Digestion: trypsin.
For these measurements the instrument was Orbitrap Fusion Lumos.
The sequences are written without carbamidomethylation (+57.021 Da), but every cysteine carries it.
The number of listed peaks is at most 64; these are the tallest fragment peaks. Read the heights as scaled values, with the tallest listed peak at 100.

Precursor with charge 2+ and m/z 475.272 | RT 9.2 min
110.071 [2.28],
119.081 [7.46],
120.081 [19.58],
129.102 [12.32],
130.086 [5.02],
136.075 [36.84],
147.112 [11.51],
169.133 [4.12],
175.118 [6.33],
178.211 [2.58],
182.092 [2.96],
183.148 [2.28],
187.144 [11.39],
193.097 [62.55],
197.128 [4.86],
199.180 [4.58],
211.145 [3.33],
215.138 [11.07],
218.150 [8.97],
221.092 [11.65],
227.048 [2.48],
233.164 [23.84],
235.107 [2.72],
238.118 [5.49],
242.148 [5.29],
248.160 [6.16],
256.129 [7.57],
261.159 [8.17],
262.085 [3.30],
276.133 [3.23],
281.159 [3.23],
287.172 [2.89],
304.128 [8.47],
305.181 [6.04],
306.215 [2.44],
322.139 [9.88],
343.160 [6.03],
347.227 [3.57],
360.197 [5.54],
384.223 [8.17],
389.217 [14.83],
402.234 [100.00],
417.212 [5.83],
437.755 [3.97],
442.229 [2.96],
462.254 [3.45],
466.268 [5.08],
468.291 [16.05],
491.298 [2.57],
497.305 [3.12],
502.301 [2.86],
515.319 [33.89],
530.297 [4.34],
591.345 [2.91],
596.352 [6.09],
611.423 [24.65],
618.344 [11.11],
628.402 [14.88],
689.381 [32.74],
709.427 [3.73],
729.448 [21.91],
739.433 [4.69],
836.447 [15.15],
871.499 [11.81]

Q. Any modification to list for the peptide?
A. None to report.

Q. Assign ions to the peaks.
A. y1 = 147.112, y2 = 218.150, y3 = 305.181, y4 = 402.234, y5 = 515.319, y6 = 628.402, y7 = 729.448, b2 = 221.092, b3 = 322.139, y1-H2O = 129.102, y1-NH3 = 130.086, y3-H2O = 287.172, y4-H2O = 384.223, y5-H2O = 497.305, y8-H2O^2+ = 437.755, b3-H2O = 304.128, b4-H2O = 417.212, b5-H2O = 530.297, a2 = 193.097, precursor-H2O^2+ = 466.268, int(IP-CO) = 183.148, int(TL-CO) = 187.144, int(TL-H2O) = 197.128, int(IP) = 211.145, int(TL) = 215.138, int(PSA-H2O) = 238.118, int(PSA) = 256.129, Imm-Y = 136.075

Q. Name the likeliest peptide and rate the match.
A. GYTLIPSAK - almost certain

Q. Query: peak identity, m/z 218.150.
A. What appears at m/z 218.150 is y2, namely the last 2 residues (AK), charge 1+.